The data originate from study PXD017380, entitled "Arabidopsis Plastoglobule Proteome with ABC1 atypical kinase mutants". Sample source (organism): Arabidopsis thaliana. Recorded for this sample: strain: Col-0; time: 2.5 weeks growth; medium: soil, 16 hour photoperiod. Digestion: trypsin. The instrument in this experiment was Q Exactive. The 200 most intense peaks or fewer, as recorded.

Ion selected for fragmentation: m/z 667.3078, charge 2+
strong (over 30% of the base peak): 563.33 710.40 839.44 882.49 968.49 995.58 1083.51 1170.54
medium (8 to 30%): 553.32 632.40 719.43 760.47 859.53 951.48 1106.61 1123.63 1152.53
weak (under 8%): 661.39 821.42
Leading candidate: YSDEEFFQIR
Confidence in the match: high
Mods: none; Chemical formula: C61H84N14O20; Calculated monoisotopic mass: 1332.5986 Da; Matched intensity: 65%; Bonds covered: 6 of 9; Residues whose order the peaks leave open: F7-R10
Marked peaks: y4 = 563.33, y5 = 710.40, y6 = 839.44, y7 = 968.49, y8 = 1083.51, y9 = 1170.54, y9-H2O = 1152.53